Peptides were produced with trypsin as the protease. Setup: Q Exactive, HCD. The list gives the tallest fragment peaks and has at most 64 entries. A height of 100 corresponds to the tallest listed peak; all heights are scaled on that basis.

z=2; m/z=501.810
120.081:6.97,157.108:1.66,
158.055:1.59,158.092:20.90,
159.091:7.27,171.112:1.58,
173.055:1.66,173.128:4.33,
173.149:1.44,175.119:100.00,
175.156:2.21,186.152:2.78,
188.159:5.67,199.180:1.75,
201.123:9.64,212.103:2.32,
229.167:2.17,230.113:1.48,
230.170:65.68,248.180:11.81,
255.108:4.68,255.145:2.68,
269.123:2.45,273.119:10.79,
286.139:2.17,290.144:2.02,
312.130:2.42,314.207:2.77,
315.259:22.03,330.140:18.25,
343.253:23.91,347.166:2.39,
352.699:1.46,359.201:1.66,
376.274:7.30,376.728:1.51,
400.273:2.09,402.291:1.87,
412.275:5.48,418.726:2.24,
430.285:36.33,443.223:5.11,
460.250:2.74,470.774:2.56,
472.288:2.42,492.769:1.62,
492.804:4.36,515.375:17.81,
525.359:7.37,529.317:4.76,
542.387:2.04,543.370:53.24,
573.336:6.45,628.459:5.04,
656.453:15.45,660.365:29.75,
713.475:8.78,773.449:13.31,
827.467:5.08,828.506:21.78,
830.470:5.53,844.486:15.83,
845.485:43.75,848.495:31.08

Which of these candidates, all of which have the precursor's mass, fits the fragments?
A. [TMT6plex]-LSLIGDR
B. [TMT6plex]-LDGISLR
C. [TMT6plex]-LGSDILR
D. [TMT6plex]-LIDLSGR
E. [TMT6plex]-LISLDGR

A, which is [TMT6plex]-LSLIGDR. How many b and y ions match? 12 for A, 4 for B, 5 for C, 4 for D and 8 for E.

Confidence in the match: almost certain
Annotated peaks:
ion	m/z
y1	175.119
intact tag	230.170
b3	543.370
b2	430.285
y6	660.365
b1	343.253
a1	315.259
b6	828.506
y1-17	158.092
y3-17	330.140
a3	515.375
b4	656.453
y2-17	273.119
internal SL	201.123
b5	713.475
b3-18	525.359
y5	573.336
b2-18	412.275
y4-17	443.223
a4	628.459
precursor-18^2+	492.804
internal SL-28	173.128
internal SLI	314.207
y4	460.250
y3	347.166
internal IGD	286.139
y2	290.144
a2	402.291
internal GD	173.055
y1-18	157.108
internal IG	171.112